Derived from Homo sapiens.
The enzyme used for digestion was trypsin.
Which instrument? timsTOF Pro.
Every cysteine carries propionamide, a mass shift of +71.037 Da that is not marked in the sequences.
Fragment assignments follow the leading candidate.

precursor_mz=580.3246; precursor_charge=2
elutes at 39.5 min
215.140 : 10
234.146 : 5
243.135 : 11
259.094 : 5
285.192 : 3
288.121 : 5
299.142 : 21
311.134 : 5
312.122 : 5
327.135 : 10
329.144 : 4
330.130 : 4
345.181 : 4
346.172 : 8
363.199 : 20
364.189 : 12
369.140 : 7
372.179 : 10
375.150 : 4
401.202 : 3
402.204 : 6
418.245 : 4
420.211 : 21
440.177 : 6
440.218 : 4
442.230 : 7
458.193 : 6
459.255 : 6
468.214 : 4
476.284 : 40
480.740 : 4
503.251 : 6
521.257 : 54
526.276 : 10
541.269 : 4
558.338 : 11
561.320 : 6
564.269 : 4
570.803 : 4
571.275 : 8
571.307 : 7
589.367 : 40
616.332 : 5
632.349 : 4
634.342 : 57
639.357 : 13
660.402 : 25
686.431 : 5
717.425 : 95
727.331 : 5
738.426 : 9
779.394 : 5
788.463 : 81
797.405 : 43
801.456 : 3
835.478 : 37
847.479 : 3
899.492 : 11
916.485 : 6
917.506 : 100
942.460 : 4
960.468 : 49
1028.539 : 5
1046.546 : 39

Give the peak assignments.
[(215.14, "a2"), (243.14, "b2"), (259.09, "internal-EE"), (312.12, "internal-EEA-H2O"), (329.14, "internal-EAGA"), (330.13, "internal-EEA"), (346.17, "y3-NH3"), (363.20, "y3"), (372.18, "b3"), (459.26, "y9++"), (476.28, "y4"), (571.28, "b6"), (571.31, "precursor-H2O++"), (589.37, "y5"), (660.40, "y6"), (717.43, "y7"), (788.46, "y8"), (899.49, "y9-H2O"), (917.51, "y9"), (1028.54, "y10-H2O"), (1046.55, "y10")]

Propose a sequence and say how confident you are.
IEEAGAIISTR
Certainty: 99%
Alternative assignments: none close